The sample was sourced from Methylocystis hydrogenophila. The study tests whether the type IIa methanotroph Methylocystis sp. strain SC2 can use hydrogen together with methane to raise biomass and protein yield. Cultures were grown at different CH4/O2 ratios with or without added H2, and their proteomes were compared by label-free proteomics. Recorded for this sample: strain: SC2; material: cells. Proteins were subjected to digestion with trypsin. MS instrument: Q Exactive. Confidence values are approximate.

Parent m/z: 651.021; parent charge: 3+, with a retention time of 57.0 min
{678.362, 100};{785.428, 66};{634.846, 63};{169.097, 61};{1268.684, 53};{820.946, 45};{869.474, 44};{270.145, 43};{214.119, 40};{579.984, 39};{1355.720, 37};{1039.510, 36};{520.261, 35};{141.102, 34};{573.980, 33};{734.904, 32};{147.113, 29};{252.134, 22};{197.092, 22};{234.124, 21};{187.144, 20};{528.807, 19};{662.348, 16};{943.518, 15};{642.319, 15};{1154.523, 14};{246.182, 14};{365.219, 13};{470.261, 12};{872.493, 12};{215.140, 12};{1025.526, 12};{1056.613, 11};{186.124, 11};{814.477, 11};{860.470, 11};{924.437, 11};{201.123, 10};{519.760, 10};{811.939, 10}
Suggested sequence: VNPATISPDIEERPSVVK
Match probability: 0.99
Competing matches: -
Chemical formula: C85H143N23O29
Calculated mass: 1950.0422 Da
Cleavages seen: 11 of 17
Residues the ladder does not order: V1-N2, P8-D9, E12-V16
Fragment ions: 678.362 y12(2+), 785.428 y14(2+), 634.846 y11(2+), 169.097 internal PA, 1268.684 y11, 820.946 y15(2+), 869.474 y16(2+), 270.145 internal PAT, 214.119 b2, 579.984 y16(3+), 1355.720 y12, 141.102 internal PA-CO, 734.904 y13(2+), 147.113 y1, 252.134 internal PAT-H2O, 197.092 b2-NH3, 187.144 internal TI-CO, 528.807 y9(2+), 943.518 y8, 246.182 y2, 470.261 internal PATIS, 215.140 internal TI, 1056.613 y9, 186.124 a2, 814.477 y7, 860.470 y16-H2O(2+), 201.123 internal IS, 811.939 y15-H2O(2+)